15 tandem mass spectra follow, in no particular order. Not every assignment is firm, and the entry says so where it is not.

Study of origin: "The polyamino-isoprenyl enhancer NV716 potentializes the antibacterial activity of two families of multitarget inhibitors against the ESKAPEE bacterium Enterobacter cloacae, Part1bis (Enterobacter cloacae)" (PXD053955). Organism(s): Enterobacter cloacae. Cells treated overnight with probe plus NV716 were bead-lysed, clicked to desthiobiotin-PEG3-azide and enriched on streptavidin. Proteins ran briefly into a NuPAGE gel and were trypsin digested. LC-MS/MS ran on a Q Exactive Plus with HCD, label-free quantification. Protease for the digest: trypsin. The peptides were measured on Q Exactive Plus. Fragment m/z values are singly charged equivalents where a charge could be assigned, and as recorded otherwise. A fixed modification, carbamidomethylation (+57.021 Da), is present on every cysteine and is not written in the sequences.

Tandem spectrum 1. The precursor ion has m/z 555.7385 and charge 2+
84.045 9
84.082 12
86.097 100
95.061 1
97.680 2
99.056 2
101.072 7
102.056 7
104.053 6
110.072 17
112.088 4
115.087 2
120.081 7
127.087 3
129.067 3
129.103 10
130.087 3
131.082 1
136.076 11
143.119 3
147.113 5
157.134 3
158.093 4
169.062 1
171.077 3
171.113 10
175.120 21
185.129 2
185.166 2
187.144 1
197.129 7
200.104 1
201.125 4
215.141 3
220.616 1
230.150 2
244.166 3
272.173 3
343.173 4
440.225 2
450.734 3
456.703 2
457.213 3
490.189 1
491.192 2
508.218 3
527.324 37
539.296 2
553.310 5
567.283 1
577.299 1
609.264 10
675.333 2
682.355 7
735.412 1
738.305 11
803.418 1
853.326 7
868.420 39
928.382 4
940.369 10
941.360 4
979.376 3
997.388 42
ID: IGSDETW[+31.9898]DR (confidence 90%)
Error: -0.1 ppm
Intensity explained: 50%
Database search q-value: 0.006
Assignments: immonium L/I = 86.097; y8+ = 997.388; y1+ = 175.120; y5+ = 738.305; b2+ = 171.113; y4+ = 609.264; y7+ = 940.369; immonium E-H2O = 84.045; immonium E = 102.056; y6+ = 853.326; y1-NH3+ = 158.093; immonium R-NH3 = 112.088; a2+ = 143.119; y3+ = 508.218; y8-H2O+ = 979.376; y3-NH3+ = 491.192; a3+ = 230.150; y8-H2O++ = 490.189

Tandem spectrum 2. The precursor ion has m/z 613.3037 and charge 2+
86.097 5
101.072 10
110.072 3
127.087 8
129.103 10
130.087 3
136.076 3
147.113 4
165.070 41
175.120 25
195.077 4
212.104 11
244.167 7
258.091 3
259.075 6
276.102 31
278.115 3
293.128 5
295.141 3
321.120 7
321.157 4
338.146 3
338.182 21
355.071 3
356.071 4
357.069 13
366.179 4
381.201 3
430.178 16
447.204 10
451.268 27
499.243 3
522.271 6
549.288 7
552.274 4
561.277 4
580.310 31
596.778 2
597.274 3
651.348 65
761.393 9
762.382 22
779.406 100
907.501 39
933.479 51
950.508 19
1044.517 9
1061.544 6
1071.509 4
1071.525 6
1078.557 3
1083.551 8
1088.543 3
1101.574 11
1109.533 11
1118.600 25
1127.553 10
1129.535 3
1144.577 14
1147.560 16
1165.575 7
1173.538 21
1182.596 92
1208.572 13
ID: M[+15.9949]QK[+43.0058]QAELYR (confidence 90%)
Error: +0.6 ppm
Intensity explained: 52%
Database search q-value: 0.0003
Assignments: y6+ = 779.406; y5+ = 651.348; y7-NH3+ = 933.479; b2+ = 276.102; y4+ = 580.310; y3+ = 451.268; y1+ = 175.120; y6-NH3+ = 762.382; y2+ = 338.182; y7+ = 950.508; b3-NH3+ = 430.178; b2-CH4SO+ = 212.104; b3+ = 447.204; immonium Q = 101.072; y6-H2O+ = 761.393; b2-NH3+ = 259.075; y8-NH3+ = 1061.544; immonium L/I = 86.097; y2-NH3+ = 321.157; immonium Y = 136.076; y6-H2O++ = 381.201; b2-H2O+ = 258.091; y8+ = 1078.557

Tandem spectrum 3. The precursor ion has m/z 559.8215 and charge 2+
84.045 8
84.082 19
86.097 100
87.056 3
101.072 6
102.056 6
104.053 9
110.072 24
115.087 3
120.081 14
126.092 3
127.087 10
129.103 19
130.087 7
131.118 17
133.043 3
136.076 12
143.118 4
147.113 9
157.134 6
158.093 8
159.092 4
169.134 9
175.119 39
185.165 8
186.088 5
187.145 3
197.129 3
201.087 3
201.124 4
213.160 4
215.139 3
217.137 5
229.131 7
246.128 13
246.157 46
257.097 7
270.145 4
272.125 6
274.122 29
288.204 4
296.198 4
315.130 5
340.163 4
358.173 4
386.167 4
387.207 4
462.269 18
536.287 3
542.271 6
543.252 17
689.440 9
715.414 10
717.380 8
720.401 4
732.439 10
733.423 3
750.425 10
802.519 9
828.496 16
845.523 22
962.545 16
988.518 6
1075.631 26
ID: LCLK[+43.0058]VSTVR (confidence 85%)
Error: +0.6 ppm
Intensity explained: 39%
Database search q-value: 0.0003
Assignments: immonium L/I = 86.097; y1+ = 175.119; b2+ = 274.122; y7+ = 845.523; y4+ = 462.269; y7-NH3+ = 828.496; a2+ = 246.128; y6+ = 732.439; y6-NH3+ = 715.414; y1-NH3+ = 158.093; y8-NH3+ = 988.518; b3+ = 387.207; immonium C(cam) = 133.043

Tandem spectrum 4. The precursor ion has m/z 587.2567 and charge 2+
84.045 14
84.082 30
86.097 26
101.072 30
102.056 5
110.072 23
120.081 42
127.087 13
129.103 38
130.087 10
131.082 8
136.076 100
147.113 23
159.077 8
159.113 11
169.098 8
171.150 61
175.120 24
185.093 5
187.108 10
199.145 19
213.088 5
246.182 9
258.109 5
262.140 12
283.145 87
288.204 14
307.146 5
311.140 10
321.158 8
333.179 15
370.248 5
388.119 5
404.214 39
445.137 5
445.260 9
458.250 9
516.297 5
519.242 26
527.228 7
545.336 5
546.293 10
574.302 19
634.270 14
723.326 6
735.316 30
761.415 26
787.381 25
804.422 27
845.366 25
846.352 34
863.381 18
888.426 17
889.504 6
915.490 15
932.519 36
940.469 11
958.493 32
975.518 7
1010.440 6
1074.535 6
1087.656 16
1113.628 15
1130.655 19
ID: YFQTDN[+0.9840]AADK (confidence 99%)
Error: +0.2 ppm
Intensity explained: 50%
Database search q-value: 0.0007
Assignments: immonium Y = 136.076; a2+ = 283.145; immonium F = 120.081; y4+ = 404.214; y1-H2O+ = 129.103; y8-NH3+ = 846.352; immonium K-NH3 = 84.082; immonium Q = 101.072; y7+ = 735.316; y5+ = 519.242; y8-H2O+ = 845.366; y1+ = 147.113; y8+ = 863.381; y3+ = 333.179; immonium Q-NH3 = 84.045; y6+ = 634.270; y2+ = 262.140; b2+ = 311.140; y1-NH3+ = 130.087; y9+ = 1010.440; int. N[+0.9840]AA = 258.109

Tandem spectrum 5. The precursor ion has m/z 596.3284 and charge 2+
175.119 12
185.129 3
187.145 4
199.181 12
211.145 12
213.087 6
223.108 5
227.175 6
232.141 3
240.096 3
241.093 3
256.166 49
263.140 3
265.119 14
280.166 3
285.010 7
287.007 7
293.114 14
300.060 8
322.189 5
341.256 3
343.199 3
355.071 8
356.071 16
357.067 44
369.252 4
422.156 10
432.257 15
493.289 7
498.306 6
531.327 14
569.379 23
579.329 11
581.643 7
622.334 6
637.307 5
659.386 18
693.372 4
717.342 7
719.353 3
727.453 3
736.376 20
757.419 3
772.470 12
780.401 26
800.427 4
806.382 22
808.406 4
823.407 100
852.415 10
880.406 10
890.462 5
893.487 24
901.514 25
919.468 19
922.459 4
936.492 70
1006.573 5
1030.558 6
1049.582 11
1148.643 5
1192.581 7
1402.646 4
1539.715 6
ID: AAILSNEK[+43.0058]FR (confidence 90%)
Error: +1.2 ppm
Intensity explained: 44%
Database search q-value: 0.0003
Assignments: y6+ = 823.407; y7+ = 936.492; b3+ = 256.166; y6-NH3+ = 806.382; y5+ = 736.376; y7-NH3+ = 919.468; y1+ = 175.119; int. IL-CO = 199.181; y8+ = 1049.582; y3+ = 493.289; y4+ = 622.334; int. IL = 227.175; y2+ = 322.189; b4+ = 369.252; y5-NH3+ = 719.353; int. AI = 185.129; a4+ = 341.256

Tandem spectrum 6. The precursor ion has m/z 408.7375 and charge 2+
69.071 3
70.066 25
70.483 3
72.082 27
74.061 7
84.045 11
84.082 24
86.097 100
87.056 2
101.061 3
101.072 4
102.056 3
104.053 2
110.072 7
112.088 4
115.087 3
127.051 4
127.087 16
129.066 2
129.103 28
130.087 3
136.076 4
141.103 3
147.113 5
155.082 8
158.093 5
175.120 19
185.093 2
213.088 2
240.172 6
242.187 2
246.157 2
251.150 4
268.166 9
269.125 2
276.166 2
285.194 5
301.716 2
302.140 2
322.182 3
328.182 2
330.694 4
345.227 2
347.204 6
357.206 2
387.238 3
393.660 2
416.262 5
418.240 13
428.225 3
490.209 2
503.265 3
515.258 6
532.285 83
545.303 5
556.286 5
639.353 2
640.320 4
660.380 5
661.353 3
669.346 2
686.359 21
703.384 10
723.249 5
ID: IK[+43.0058]NAATR (confidence 85%)
Error: -1.1 ppm
Intensity explained: 53%
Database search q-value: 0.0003
Assignments: immonium L/I = 86.097; y5+ = 532.285; y6-NH3+ = 686.359; y1+ = 175.120; y4+ = 418.240; y6+ = 703.384; b2-NH3+ = 268.166; immonium T = 74.061; y5-NH3+ = 515.258; y3+ = 347.204; b2+ = 285.194; y1-NH3+ = 158.093; immonium R-NH3 = 112.088; int. K[+43.0058]NAA = 428.225; y2+ = 276.166; immonium N = 87.056

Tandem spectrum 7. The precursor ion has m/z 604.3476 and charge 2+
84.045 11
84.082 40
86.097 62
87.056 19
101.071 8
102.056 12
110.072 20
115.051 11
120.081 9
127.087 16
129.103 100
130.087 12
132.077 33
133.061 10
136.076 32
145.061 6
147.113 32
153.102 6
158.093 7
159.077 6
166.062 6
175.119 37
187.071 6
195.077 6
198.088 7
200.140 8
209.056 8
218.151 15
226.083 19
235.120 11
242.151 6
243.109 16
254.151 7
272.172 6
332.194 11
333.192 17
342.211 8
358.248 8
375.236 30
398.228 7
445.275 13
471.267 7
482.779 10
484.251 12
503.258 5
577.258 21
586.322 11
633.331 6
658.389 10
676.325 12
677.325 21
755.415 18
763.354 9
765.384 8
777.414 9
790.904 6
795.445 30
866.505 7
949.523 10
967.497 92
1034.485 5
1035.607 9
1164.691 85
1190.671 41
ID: AGIK[+43.0058]HNVLNAK (confidence 90%)
Error: -2.2 ppm
Intensity explained: 35%
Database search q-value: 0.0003
Assignments: y1-H2O+ = 129.103; immonium L/I = 86.097; immonium K-NH3 = 84.082; y1+ = 147.113; y7+ = 795.445; immonium H = 110.072; immonium N = 87.056; y2+ = 218.151; y4+ = 445.275; y1-NH3+ = 130.087; y3+ = 332.194; y6+ = 658.389; y8-NH3+ = 949.523; y2-H2O+ = 200.140; a2+ = 101.071; y7++ = 398.228; b3+ = 242.151

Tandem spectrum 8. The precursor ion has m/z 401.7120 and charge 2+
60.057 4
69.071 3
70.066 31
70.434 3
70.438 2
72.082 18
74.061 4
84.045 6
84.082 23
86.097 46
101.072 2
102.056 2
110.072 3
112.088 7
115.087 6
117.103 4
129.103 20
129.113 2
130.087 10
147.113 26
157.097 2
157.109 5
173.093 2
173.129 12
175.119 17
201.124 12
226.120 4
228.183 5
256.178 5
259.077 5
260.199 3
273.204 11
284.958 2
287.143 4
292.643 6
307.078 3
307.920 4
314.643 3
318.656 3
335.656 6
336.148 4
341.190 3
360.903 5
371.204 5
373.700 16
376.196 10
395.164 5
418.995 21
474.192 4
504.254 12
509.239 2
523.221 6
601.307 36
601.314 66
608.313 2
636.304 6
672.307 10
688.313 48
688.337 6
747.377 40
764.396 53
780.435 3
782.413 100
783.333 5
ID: ISPQSNR with an M+1 precursor (confidence 45%) or LSPQSNR with an M+1 precursor (confidence 45%)
Assignments for the leading candidate: immonium L/I = 86.097; y5+ = 601.307; immonium P = 70.066; y1+ = 175.119; y4+ = 504.254; a2+ = 173.129; b2+ = 201.124; y3+ = 376.196; immonium R-NH3 = 112.088; y6+ = 688.337; y5-NH3++ = 292.643; immonium Q-NH3 = 84.045; y1-H2O+ = 157.109; immonium R = 129.113; immonium Q = 101.072

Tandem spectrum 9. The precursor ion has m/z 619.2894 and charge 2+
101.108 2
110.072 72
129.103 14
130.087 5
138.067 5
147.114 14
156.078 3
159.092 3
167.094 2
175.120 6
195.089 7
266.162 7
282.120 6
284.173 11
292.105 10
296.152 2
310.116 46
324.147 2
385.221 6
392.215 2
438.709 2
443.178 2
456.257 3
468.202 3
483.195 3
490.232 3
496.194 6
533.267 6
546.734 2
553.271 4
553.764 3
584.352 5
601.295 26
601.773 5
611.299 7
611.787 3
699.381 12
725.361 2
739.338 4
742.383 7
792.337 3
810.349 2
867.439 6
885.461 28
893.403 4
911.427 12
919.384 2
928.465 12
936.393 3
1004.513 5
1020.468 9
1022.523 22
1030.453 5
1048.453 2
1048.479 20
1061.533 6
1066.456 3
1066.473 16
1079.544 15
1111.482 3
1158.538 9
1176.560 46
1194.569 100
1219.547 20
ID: DGHWDK[+43.0058]ATHK (confidence 50%)
Assignments: immonium H = 110.072; b3+ = 310.116; y1+ = 147.114; y1-H2O+ = 129.103; y7+ = 928.465; y2+ = 284.173; b3-H2O+ = 292.105; y6+ = 742.383; y2-H2O+ = 266.162; b4+ = 496.194; y8++ = 533.267; y3+ = 385.221; a3+ = 282.120; y1-NH3+ = 130.087; y9-NH3++ = 553.271; y4+ = 456.257; a4+ = 468.202; immonium W = 159.092; b8-H2O+ = 936.393; immonium K = 101.108; y6-NH3+ = 725.361

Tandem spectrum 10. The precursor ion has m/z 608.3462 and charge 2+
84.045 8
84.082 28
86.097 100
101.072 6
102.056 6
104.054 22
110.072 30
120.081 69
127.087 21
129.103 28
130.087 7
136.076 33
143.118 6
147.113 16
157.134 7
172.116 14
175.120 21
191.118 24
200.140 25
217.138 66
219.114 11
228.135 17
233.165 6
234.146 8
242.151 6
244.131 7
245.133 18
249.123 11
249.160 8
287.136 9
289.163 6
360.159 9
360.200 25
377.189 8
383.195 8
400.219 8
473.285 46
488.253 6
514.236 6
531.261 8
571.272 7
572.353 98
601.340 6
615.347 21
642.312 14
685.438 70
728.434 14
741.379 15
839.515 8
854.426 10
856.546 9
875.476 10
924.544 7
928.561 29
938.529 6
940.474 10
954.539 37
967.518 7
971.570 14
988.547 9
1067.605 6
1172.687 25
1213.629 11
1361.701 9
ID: MLDK[+43.0058]IVIANR (confidence 90%)
Error: -2.2 ppm
Intensity explained: 48%
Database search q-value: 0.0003
Assignments: immonium L/I = 86.097; y5+ = 572.353; y6+ = 685.438; a2+ = 217.138; y4+ = 473.285; y8-NH3+ = 954.539; y3+ = 360.200; immonium M = 104.054; y1+ = 175.120; b2+ = 245.133; y8+ = 971.570; b3+ = 360.159; y7+ = 856.546; int. DK[+43.0058] = 287.136; b4+ = 531.261; int. LDK[+43.0058] = 400.219; y7-NH3+ = 839.515; y2+ = 289.163; b4-NH3+ = 514.236

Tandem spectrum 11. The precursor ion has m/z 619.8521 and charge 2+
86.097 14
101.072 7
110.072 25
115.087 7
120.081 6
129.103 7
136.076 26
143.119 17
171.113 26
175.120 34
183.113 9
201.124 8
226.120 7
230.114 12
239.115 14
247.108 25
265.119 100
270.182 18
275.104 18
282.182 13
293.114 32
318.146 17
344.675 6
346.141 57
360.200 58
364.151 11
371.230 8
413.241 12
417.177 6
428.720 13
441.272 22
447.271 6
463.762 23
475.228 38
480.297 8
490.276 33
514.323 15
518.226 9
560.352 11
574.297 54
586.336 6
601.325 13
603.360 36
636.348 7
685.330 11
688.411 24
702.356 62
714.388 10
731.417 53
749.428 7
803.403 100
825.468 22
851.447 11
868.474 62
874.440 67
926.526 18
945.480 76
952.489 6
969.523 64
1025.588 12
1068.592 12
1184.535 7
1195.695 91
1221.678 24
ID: GLVTHQLSGK[+43.0058]R (confidence 85%)
Error: +0.4 ppm
Intensity explained: 28%
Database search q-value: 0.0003
Assignments: y8+ = 969.523; y7+ = 868.474; y6+ = 731.417; y5+ = 603.360; y1+ = 175.120; y4+ = 490.276; b2+ = 171.113; immonium H = 110.072; b3+ = 270.182; a2+ = 143.119; immonium L/I = 86.097; y9+ = 1068.592; y7-NH3+ = 851.447; y6-NH3+ = 714.388; b4+ = 371.230; b6+ = 636.348; b7+ = 749.428; immonium Q = 101.072; y8-NH3+ = 952.489; y5-NH3+ = 586.336

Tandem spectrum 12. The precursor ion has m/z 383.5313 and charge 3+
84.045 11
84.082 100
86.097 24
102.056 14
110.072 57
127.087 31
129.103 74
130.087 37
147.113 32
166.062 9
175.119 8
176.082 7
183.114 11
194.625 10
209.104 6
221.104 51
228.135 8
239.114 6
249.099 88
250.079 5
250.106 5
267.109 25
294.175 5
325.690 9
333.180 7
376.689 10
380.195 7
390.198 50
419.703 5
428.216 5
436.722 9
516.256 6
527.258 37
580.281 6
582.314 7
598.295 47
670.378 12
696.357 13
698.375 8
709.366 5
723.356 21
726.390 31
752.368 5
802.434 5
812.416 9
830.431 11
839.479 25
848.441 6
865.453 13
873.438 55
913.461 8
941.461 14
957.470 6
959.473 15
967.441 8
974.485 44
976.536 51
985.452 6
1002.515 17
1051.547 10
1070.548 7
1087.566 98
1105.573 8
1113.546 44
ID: EHLK[+43.0058]AHGGEK (confidence 65%)
Assignments: immonium K-NH3 = 84.082; b2-H2O+ = 249.099; y1-H2O+ = 129.103; immonium H = 110.072; b8+ = 873.438; y4+ = 390.198; y6+ = 598.295; y1-NH3+ = 130.087; y5+ = 527.258; y1+ = 147.113; b2+ = 267.109; immonium L/I = 86.097; y9-NH3+ = 1002.515; a1+ = 102.056; y8-NH3+ = 865.453; immonium E-H2O = 84.045; y7-NH3++ = 376.689; b3+ = 380.195; y3+ = 333.180; b9-NH3+ = 985.452; a2+ = 239.114; y6-H2O+ = 580.281; b8-H2O++ = 428.216; y7-NH3+ = 752.368

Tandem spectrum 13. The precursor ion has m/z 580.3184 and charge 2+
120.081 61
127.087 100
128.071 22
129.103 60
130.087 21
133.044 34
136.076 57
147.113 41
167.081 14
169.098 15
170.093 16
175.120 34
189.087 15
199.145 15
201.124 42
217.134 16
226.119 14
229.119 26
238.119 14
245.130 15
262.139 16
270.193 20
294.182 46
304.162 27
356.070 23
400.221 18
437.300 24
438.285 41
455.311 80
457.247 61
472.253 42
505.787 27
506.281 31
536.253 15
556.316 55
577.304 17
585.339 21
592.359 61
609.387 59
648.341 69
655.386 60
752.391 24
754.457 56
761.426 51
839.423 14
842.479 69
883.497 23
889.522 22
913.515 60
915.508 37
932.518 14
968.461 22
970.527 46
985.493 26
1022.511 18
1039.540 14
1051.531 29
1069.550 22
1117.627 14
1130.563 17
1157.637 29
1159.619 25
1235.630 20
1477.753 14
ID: FPAGSILPAER with an M+2 precursor (confidence 90%)
Intensity explained: 19%
Assignments: y8+ = 842.479; immonium F = 120.081; y9+ = 913.515; y4+ = 472.253; y1+ = 175.120; prec+ = 1157.637; y10++ = 505.787; y2+ = 304.162; y5+ = 585.339; a2+ = 217.134; b2+ = 245.130

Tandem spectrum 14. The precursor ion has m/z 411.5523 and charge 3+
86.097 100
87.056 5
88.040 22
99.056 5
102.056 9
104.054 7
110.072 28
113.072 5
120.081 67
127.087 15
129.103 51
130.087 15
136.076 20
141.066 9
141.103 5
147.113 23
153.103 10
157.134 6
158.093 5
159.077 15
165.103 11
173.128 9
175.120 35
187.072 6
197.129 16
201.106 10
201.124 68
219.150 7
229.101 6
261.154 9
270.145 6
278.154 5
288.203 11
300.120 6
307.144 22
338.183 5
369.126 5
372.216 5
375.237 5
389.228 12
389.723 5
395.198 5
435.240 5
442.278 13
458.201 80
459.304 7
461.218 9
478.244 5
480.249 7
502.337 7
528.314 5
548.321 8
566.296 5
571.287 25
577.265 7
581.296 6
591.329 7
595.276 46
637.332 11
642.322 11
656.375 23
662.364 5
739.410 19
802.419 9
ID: RADDIALK[+43.0058]CK (confidence 90%)
Error: +0.6 ppm
Intensity explained: 37%
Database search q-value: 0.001
Assignments: immonium L/I = 86.097; b4+ = 458.201; y1-H2O+ = 129.103; b5+ = 571.287; y1+ = 147.113; y2+ = 307.144; immonium D = 88.040; y1-NH3+ = 130.087; b6+ = 642.322; y3-NH3+ = 461.218; y4+ = 591.329; y3+ = 478.244; y5+ = 662.364

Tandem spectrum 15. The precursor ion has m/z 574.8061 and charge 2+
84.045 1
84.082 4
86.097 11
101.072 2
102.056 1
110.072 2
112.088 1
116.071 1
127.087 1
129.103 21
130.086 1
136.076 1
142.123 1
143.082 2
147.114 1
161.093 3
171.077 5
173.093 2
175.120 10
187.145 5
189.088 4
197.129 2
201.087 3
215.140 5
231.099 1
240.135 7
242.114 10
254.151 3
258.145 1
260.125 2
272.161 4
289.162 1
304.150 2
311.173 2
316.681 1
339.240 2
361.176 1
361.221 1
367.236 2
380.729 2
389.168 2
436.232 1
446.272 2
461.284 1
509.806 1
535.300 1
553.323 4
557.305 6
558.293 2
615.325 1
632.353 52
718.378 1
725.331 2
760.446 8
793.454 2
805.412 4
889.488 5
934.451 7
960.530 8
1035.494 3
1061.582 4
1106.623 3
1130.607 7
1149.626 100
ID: STAEKPVFNR (confidence 99%)
Error: -0.8 ppm
Intensity explained: 36%
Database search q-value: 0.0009
Specificity: one end was not made by the enzyme
Assignments: y5+ = 632.353; b3-H2O+ = 242.114; y1+ = 175.120; y8+ = 960.530; y6+ = 760.446; y7+ = 889.488; b2-H2O+ = 171.077; b2+ = 189.088; y9+ = 1061.582; immonium K-NH3 = 84.082; a2+ = 161.093; y6++ = 380.729; b4+ = 389.168; b3+ = 260.125; y4+ = 535.300; y5-NH3+ = 615.325; immonium E-H2O = 84.045; y2+ = 289.162; immonium R-NH3 = 112.088; y5++ = 316.681; a4+ = 361.176; immonium E = 102.056; y3+ = 436.232